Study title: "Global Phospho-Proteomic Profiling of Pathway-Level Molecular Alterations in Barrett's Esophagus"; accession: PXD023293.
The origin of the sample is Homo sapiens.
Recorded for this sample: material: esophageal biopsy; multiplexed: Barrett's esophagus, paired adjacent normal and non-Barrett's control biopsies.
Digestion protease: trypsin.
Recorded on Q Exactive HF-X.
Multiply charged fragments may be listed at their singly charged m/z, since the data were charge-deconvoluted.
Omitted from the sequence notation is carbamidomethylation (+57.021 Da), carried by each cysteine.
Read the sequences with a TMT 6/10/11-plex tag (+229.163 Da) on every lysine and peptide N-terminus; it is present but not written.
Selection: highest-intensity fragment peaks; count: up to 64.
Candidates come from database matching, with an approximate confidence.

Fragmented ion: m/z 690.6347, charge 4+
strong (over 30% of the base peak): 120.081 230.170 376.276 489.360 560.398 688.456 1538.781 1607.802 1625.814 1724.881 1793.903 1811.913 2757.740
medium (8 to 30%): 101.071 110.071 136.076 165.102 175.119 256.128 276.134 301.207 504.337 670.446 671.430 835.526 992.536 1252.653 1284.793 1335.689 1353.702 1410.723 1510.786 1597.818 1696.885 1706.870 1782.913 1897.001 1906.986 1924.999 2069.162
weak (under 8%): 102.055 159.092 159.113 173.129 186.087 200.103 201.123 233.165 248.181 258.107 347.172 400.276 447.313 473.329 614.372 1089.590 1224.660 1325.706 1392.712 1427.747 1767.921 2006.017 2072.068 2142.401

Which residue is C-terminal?
It is lysine (K).

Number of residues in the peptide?
Residues: 21.

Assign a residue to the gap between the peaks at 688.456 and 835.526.
The separation is 147.070, consistent with phenylalanine (F) at residue mass 147.068.

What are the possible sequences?
AVTGYRDPYTGQSVSLFQALK
ID confidence: almost certain

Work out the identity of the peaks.
| m/z | ion |
|---|---|
| 101.071 | immonium Q |
| 120.081 | immonium F |
| 136.076 | immonium Y |
| 173.129 | VT-CO internal |
| 186.087 | GQ internal |
| 200.103 | QA internal |
| 201.123 | VT internal |
| 230.170 | intact tag |
| 276.134 | FQ internal |
| 301.207 | b1 |
| 347.172 | FQA internal |
| 376.276 | y1 |
| 400.276 | b2 |
| 473.329 | a3 |
| 489.360 | y2 |
| 560.398 | y3 |
| 670.446 | y4-H2O |
| 671.430 | y4-NH3 |
| 688.456 | y4 |
| 835.526 | y5 |
| 992.536 | b7 |
| 1089.590 | b8 |
| 1224.660 | a9 |
| 1252.653 | b9 |
| 1325.706 | a10 |
| 1335.689 | b10-H2O |
| 1353.702 | b10 |
| 1392.712 | b11-H2O |
| 1410.723 | b11 |
| 1510.786 | a12 |
| 1538.781 | b12 |
| 1597.818 | a13 |
| 1607.802 | b13-H2O |
| 1625.814 | b13 |
| 1696.885 | a14 |
| 1706.870 | b14-H2O |
| 1724.881 | b14 |
| 1793.903 | b15-H2O |
| 1811.913 | b15 |
| 1897.001 | a16 |
| 1906.986 | b16-H2O |
| 1924.999 | b16 |
| 2072.068 | b17 |

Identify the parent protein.
Plectin (PLEC, Q15149), residues 3238 to 3258.

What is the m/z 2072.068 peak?
m/z 2072.068 is identified as b17, representing the first 17 residues (AVTGYRDPYTGQSVSLF), charge 1+.

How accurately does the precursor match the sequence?
The expected m/z is 690.6338, making the error +1.4 ppm.

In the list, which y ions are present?
y1, y2, y3, y4 and y5.